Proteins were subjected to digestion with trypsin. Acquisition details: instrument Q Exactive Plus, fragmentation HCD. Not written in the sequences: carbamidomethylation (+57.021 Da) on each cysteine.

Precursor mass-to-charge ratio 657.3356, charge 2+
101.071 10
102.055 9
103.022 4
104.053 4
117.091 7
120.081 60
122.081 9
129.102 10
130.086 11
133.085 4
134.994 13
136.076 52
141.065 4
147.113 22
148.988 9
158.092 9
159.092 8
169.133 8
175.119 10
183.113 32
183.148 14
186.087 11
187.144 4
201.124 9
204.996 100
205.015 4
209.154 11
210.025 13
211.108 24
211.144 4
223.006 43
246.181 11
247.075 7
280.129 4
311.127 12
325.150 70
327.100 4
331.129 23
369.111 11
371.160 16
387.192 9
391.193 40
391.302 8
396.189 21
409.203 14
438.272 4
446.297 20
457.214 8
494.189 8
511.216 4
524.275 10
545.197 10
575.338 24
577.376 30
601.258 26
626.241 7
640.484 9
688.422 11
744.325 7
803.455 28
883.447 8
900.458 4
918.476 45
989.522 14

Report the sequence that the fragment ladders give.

The precursor at m/z 657.3356 with charge 2+ has a neutral mass of 1312.657 Da.

y series read C-terminus first; origin at water plus a proton (19.018):
y1 147.113: +128.095 = K
y2 246.181: +99.068 = V
y4 446.297: +200.116 = a gap consistent with L/I + S, or T + V
y5 575.338: +129.041 = E
y6 688.422: +113.084 = L/I
y7 803.455: +115.033 = D
y8 918.476: +115.021 = D
y9 989.522: +71.046 = A
From the final y ion to the full peptide (MH+): 324.14 = a gap of unknown composition

Starting from a proton (1.007), the b series reads from the N-terminus:
b 211.108: +210.101 = a gap of unknown composition
b 325.150: +114.042 = N
b 396.189: +71.039 = A
b 511.216: +115.027 = D
b 626.241: +115.025 = D

The steps fix <210.101>NADDLE<200.116>VK, where a mass stands for residues that they leave open. Each L may be isoleucine.

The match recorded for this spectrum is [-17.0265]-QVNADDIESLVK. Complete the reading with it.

210.101: [-17.0265]-QV, 210.100 by calculation
200.116: SL, 200.116 by calculation
Whole peptide: calculated 1312.651 Da, measured 1312.657.

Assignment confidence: 99%
What each peak is: 147.113: y1 | 246.181: y2 | 446.297: y4 | 575.338: y5 | 688.422: y6 | 803.455: y7 | 918.476: y8 | 989.522: y9 | 211.108: b2 | 325.150: b3 | 396.189: b4 | 511.216: b5 | 626.241: b6 | 129.102: y1-H2O | 130.086: y1-NH3 | 900.458: y8-H2O | 494.189: b5-NH3 | 183.113: a2 | 101.071: Imm-Q | 102.055: Imm-E